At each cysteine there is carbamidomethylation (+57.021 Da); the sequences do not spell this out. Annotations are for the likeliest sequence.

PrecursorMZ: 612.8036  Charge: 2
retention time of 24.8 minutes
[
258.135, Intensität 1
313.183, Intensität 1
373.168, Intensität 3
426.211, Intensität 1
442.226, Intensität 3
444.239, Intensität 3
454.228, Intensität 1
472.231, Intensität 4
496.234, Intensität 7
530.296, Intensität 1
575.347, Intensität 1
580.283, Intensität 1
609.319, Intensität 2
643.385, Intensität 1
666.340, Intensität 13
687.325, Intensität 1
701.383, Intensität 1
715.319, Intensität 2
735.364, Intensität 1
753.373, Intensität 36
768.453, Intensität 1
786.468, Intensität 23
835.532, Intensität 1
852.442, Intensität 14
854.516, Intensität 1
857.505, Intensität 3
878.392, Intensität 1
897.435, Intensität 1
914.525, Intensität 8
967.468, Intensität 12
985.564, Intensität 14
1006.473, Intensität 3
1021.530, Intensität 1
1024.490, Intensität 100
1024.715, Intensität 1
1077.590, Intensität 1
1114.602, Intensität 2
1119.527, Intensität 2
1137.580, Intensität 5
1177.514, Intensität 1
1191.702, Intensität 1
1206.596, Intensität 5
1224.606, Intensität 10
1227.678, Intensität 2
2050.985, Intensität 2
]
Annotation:
- y4+, 496.234
- y5+ +L, 609.319
- y6+ +G, 666.340
- y7+ +S, 753.373
- y8+ +V, 852.442
- y9+ +D, 967.468
- y10+ +G, 1024.490
- y11+ +I, 1137.580
- b4+, 373.168
- b5+ +V, 472.231
- y7-H2O+, 735.364
- y10-H2O+, 1006.473
- b5-H2O+, 454.228
- b10-H2O+, 897.435
- a5+, 444.239
- p+, 1224.606
Proposed sequence: SIGDVSGLGEYK
Posterior probability: 99%
Molecular formula: C53H85N13O20
Share of listed intensity explained: 71%
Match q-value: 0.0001
Organism: Periconia digitata
Measured neutral mass: 1223.593 Da
Order not shown by the fragments: G9-K12

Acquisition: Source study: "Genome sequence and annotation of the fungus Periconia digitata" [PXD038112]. The analysed material came from Periconia digitata. Enzyme: trypsin. Note that the instrument was timsTOF Pro.